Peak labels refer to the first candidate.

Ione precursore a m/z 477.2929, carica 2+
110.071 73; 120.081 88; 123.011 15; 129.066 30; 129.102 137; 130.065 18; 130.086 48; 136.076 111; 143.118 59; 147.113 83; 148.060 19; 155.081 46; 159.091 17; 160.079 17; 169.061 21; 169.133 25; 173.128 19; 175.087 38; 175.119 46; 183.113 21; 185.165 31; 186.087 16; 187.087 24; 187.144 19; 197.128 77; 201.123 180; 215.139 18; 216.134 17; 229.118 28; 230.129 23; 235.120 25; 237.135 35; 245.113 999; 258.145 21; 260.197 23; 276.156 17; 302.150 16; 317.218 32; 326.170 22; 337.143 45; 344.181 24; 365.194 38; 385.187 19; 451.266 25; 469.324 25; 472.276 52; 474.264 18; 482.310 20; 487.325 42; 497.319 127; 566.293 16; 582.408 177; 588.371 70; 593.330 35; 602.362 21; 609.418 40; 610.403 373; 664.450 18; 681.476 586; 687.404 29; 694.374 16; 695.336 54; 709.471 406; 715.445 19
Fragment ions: 148.060 = y1 +E | 245.113 = y2 +P | 344.181 = y3 +V | 497.319 = b5 | 610.403 = b6 +I | 709.471 = b7 +V | 326.170 = y3-H2O | 469.324 = a5 | 582.408 = a6 | 681.476 = a7 | 169.133 = internal VP-CO | 197.128 = internal VP
Sequence: RGIAVIVPE
Match confidence: good, 90%
Mods: none; Chemical formula: C43H76N12O12; Mass error: +0.7 ppm; Intensity explained: 59%; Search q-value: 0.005; Neutral mass: 952.571 Da; Termini: one end was not made by the enzyme; Order taken from the database: R1-V5

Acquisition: Cleaved with trypsin. Instrument used: Orbitrap Exploris 480. Fragmentation used: HCD.